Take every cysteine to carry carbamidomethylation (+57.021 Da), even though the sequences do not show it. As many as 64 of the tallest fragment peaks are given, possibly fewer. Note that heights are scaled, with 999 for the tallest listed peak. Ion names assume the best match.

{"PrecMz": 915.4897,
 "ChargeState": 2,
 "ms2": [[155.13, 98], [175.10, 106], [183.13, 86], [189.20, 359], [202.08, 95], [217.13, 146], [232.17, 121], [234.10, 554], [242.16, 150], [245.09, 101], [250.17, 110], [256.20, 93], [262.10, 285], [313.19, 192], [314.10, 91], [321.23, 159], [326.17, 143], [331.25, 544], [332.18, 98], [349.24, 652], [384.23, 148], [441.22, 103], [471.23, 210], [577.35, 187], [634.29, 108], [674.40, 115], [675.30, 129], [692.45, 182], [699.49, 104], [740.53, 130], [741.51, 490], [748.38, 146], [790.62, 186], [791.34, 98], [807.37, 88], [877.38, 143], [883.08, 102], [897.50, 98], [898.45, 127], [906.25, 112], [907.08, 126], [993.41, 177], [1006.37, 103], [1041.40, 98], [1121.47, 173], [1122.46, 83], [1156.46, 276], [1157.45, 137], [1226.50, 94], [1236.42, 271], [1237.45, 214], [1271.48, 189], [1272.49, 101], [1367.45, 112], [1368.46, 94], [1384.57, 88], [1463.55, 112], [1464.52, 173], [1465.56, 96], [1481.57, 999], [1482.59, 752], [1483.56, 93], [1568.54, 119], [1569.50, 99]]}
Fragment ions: y1 155.13; y2 256.20; y4 441.22; y5 577.35; y6 692.45; y7 807.37; y9 993.41; y10 1156.46; y11 1271.48; y12 1384.57; y13 1481.57; y13(2+) 741.51; b2 250.17; b3 349.24; b6 674.40; y6-17 675.30; b2-18 232.17; b3-18 331.25; b8-17 877.38; b10-17 1121.47; a3 321.23; b10-17 iso1 1122.46; y10 iso1 1157.45; y11 iso1 1272.49; y13 iso1 1482.59
Call: K(+8)LVPLDYGEDDK(+8)NATK(+8)
Estimated probability: 99%
Formula: C61[13C]18H128N14[15N]6O28
Backbone bonds with an ion: 12 of 15
Order taken from the database: K1-L2, G8-E9, N13-A14

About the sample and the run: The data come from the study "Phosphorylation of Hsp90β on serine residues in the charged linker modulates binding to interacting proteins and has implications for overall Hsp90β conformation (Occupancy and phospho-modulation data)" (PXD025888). Organism(s): Homo sapiens. Instrument | Orbitrap Fusion. Fragment masses are of low resolution, good to about 0.5 m/z.